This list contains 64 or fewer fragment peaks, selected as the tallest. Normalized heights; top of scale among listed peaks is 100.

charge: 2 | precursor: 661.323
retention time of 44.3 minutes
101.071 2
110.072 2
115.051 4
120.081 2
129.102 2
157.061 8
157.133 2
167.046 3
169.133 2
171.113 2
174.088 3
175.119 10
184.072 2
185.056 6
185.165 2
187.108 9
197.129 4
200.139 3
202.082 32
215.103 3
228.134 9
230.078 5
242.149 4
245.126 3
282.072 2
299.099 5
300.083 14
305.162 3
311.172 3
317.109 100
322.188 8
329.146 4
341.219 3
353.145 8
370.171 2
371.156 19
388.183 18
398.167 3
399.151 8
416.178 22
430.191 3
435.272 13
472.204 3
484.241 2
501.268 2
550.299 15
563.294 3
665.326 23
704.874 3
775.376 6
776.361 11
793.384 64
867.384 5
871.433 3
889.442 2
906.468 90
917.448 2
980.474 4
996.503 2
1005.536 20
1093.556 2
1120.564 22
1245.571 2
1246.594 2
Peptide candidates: {"SNDVIQDDIFR": "99%"}
Modifications: none
Theoretical neutral mass: 1320.6310 Da
Matched intensity: 82%
Backbone bonds with an ion: 9 of 10
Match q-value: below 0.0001
Matched peaks: imm Q (101.071); imm F (120.081); a2 (174.088); y1 (175.119); b2-H2O (184.072); b2-NH3 (185.056); internal DV-CO (187.108); b2 (202.082); internal DV (215.103); internal ND (230.078); internal IQ (242.149); b3-H2O (299.099); b3-NH3 (300.083); y2-NH3 (305.162); b3 (317.109); y2 (322.188); internal NDV (329.146); internal VIQ (341.219); a4 (388.183); b4-H2O (398.167); b4-NH3 (399.151); b4 (416.178); y3 (435.272); internal IQDD (472.204); y4 (550.299); y5 (665.326); y6-H2O (775.376); y6-NH3 (776.361); y6 (793.384); y7-NH3 (889.442); y7 (906.468); y8 (1005.536); y9 (1120.564)

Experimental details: This one is from Photorhabdus laumondii. Digestion enzyme: trypsin. The data come from Q Exactive.